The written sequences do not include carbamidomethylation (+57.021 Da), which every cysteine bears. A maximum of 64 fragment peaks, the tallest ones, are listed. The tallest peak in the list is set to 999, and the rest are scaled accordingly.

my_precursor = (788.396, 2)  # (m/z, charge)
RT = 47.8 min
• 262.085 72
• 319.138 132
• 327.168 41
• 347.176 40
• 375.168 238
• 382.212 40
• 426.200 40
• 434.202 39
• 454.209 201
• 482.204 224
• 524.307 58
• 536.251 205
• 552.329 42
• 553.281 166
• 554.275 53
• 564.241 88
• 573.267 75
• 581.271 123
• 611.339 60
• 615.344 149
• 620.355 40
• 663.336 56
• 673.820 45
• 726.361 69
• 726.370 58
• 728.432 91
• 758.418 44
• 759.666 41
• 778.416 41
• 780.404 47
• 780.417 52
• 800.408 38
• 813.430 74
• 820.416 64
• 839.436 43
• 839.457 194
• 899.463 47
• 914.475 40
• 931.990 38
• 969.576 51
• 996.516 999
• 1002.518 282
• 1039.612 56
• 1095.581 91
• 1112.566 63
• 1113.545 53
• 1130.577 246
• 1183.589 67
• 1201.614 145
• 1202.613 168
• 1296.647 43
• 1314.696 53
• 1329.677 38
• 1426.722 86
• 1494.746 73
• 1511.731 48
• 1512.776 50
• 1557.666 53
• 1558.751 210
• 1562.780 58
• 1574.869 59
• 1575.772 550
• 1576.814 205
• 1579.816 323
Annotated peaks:
y4 524.307
y5 611.339
y6 726.370
y7 839.457
y8 1002.518
y9 1130.577
y10 1201.614
y11 1314.696
b2 262.085
b3 375.168
y9-H2O 1112.566
y9-NH3 1113.545
y10-H2O 1183.589
b4-CH4SO 382.212
a3 347.176
precursor 1575.772
y10 13C 1202.613
Suggested sequence: M(+15.99)NIAQYLDSTYLK
Conf.: 99%
Runners-up: none found
Chemical formula: C70H110N16O23S
Monoisotopic mass: 1574.7650 Da
Intensity explained: 33%
Bonds covered: 8 of 12
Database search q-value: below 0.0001
Protein match: Deoxyribose-phosphate aldolase (deoC, A0A3M7TKE4)
Protein positions: 1-13

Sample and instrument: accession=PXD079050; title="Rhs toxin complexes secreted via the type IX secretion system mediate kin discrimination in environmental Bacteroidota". The material is from Chryseobacterium nematophagum. Experimental condition: material: culture supernatant (secreted proteins); time: overnight culture; extract: TCA precipitation. Protein digestion was performed with trypsin. The spectra were recorded on timsTOF HT.